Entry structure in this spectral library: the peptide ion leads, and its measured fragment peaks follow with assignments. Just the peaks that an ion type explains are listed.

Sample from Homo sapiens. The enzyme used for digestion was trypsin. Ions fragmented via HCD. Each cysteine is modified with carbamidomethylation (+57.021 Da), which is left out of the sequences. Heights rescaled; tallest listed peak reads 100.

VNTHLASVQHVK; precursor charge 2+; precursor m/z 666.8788
[110.073:100] [imm(H)]
[147.114:10] [y(1)]
[185.129:14] [LA internal]
[214.120:18] [b(2)]
[237.136:13] [HV internal]
[239.116:15] [TH internal]
[246.183:24] [y(2)]
[251.152:8] [HL internal]
[315.167:11] [b(3)]
[383.243:22] [y(3)]
[424.235:25] [a(4)]
[434.217:9] [b(4)-H2O]
[452.228:44] [b(4)]
[509.798:45] [y(9)^2]
[537.318:12] [a(5)]
[544.289:46] [b(10)^2]
[551.310:9] [y(10)-H2O^2]
[560.321:25] [y(10)^2]
[565.314:29] [b(5)]
[593.824:18] [b(11)^2]
[617.342:21] [y(11)^2]
[636.353:27] [b(6)]
[657.873:32] [prec-H2O^2]
[697.403:29] [y(6)]
[768.442:80] [y(7)]
[804.443:13] [b(8)-H2O]
[822.447:9] [b(8)]
[881.527:56] [y(8)]
[950.515:38] [b(9)]
[1018.590:21] [y(9)]
[1087.571:10] [b(10)]
ID confidence: firm, 99%